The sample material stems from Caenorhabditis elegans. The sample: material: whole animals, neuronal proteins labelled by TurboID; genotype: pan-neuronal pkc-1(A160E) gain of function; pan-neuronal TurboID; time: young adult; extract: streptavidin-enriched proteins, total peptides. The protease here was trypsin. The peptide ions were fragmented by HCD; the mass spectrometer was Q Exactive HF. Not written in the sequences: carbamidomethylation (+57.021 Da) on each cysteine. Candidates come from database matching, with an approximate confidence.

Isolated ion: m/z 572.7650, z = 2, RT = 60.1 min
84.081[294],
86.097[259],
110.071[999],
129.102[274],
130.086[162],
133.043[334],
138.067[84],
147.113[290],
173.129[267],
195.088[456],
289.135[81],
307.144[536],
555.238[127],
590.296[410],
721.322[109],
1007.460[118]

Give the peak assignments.
  84.08 Imm-K-NH3
  110.07 Imm-H
  129.10 y1-H2O+
  130.09 y1-NH3+
  133.04 Imm-C(cam)
  147.11 y1+
  195.09 b2+
  289.14 y2-H2O+
  307.14 y2+
  555.24 b5+
  590.30 y5+
  721.32 b7-H2O+
  1007.46 y9+

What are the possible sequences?
HGCTVPSVCK
Match confidence: near certain

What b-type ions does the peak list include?
b2 and b5.